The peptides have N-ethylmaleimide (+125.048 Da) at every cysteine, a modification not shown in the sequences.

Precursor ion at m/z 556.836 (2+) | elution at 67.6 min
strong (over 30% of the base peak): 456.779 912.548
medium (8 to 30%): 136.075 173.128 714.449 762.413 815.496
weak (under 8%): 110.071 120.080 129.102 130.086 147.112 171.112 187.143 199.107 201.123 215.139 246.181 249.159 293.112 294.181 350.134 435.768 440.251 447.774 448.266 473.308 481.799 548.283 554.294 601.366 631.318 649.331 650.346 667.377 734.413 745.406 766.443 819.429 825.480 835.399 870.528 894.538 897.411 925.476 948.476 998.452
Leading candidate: SLPTLQNLVK, near certain, 99%
Monoisotopic mass: 1111.6601 Da; Bonds covered: 7 of 9; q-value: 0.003; Observed mass: 1111.657 Da; Peptide ends: one end was not made by the enzyme
Fragment ions: y1-18 = 129.102 | y1-17 = 130.086 | y1 = 147.112 | internal PT-28 = 171.112 | a2 = 173.128 | internal TL-28 = 187.143 | internal PT = 199.107 | b2 = 201.123 | internal TL = 215.139 | y2 = 246.181 | internal PTLQ = 440.251 | y8-18^2 = 447.774 | y8-17^2 = 448.266 | y8^2 = 456.779 | y4 = 473.308 | internal PTLQN = 554.294 | y5 = 601.366 | internal PTLQNL = 667.377 | y6 = 714.449 | y7 = 815.496 | y8-18 = 894.538 | y8 = 912.548

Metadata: Organisms in this study: Yarrowia lipolytica and Rhodotorula toruloides. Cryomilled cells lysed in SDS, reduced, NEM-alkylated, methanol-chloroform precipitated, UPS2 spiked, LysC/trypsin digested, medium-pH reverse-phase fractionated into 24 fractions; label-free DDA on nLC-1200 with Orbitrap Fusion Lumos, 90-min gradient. The sample: strain: IFO0880; material: cells; method: label-free data-dependent acquisition, Orbitrap Fusion Lumos. Digestion was done with trypsin. Fragmentation by HCD.